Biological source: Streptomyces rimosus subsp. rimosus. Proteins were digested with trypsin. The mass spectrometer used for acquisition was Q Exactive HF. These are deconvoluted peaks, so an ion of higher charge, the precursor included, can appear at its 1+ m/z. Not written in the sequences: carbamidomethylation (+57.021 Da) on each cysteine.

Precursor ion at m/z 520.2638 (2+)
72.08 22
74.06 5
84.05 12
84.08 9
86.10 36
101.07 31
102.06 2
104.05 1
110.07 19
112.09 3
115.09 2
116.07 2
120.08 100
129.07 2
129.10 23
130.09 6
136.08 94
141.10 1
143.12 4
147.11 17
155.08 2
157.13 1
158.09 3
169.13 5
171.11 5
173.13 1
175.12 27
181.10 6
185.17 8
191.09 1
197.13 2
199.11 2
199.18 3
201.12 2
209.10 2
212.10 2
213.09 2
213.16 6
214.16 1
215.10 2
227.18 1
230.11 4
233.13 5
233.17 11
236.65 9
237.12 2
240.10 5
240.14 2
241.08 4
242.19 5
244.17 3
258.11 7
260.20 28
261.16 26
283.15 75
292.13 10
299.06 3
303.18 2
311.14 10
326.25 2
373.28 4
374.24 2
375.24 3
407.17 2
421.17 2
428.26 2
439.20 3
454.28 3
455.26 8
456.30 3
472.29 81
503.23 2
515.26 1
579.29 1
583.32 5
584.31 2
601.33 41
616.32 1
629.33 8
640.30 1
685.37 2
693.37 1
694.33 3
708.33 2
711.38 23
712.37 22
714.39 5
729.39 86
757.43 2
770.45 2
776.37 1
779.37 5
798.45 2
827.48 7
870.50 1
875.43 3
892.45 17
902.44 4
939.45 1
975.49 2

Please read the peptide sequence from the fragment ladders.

Precursor at m/z 520.2638 and 2+, hence neutral mass 1038.513 Da.

y ladder from the C-terminus, baseline water + proton = 19.018:
y1 175.12: +156.10 = R
y3 375.24: +200.12 = possibly L/I + S, or T + V
y4 472.29: +97.05 = P
y5 601.33: +129.04 = E
y6 729.39: +128.06 = Q
y7 892.45: +163.06 = Y
Step from the last y ion to MH+: 147.07 = F

b ions: N-terminus first, starting mass one proton (1.007):
b2 311.14: +310.13 = possibly F + Y
b3 439.20: +128.06 = Q

Together the steps give FYQEP(200.12 Da)R, with each open stretch written as its mass.

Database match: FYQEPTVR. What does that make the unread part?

- TV: calculated 200.116, observed 200.12
Total: 1038.513 Da calculated, 1038.513 Da from the precursor.

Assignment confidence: 0.99
Peak identities:
- imm V, 72.08
- imm T, 74.06
- imm E-H2O, 84.05
- imm Q, 101.07
- imm E, 102.06
- imm R-NH3, 112.09
- imm F, 120.08
- imm Y, 136.08
- y1-NH3, 158.09
- internal PT-CO, 171.11
- internal TV-CO, 173.13
- y1, 175.12
- internal PT-H2O, 181.10
- internal PT, 199.11
- internal TV, 201.12
- internal QE-CO, 230.11
- y4(2+), 236.65
- internal QE-H2O, 240.10
- internal QE, 258.11
- a2, 283.15
- internal YQ, 292.13
- b2, 311.14
- y3, 375.24
- internal YQE, 421.17
- b3, 439.20
- y4-H2O, 454.28
- y4-NH3, 455.26
- y4, 472.29
- y5-H2O, 583.32
- y5, 601.33
- y6-H2O, 711.38
- y6-NH3, 712.37
- y6, 729.39
- y7-NH3, 875.43
- y7, 892.45